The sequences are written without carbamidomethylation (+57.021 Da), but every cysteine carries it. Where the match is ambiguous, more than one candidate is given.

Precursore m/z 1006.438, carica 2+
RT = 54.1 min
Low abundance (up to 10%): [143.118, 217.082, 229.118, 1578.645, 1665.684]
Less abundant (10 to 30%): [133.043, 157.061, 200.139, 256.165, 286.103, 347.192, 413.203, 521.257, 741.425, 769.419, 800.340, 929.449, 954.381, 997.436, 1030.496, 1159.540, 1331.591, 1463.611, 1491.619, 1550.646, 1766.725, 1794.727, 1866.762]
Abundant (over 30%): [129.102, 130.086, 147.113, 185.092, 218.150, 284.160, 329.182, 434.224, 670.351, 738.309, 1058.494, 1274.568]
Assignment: [Acetyl]-AAVETRVCETDGCSSEAK
Assignment confidence: 99%
Explained intensity: 95% | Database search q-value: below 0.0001 | Source protein: Methionine aminopeptidase 1 (Metap1, Q8BP48) | Organism: Mus musculus | Precursor neutral mass: 2010.861 Da
Peak identities:
| m/z | ion |
|---|---|
| 129.102 | y1-18 |
| 130.086 | y1-17 |
| 133.043 | Imm-C(cam) |
| 147.113 | y1 |
| 185.092 | b2 |
| 200.139 | y2-18 |
| 217.082 | internal TD |
| 218.150 | y2 |
| 229.118 | internal VE |
| 256.165 | a3 |
| 284.160 | b3 |
| 329.182 | y3-18 |
| 347.192 | y3 |
| 413.203 | b4 |
| 434.224 | y4 |
| 521.257 | y5 |
| 670.351 | b6 |
| 738.309 | y7 |
| 741.425 | a7 |
| 769.419 | b7 |
| 800.340 | y14^2+ |
| 929.449 | b8 |
| 954.381 | y9 |
| 997.436 | precursor-18^2+ |
| 1030.496 | a9 |
| 1058.494 | b9 |
| 1159.540 | b10 |
| 1274.568 | b11 |
| 1331.591 | b12 |
| 1491.619 | b13 |
| 1550.646 | a14 |
| 1578.645 | b14 |
| 1665.684 | b15 |
| 1766.725 | a16 |
| 1794.727 | b16 |

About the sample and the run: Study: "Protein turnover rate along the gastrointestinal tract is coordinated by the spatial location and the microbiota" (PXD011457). The sample was sourced from Mus musculus. Experimental condition: fraction: SAX fraction pH 11. The protein sample was treated with trypsin for digestion. Ion dissociation was performed by HCD.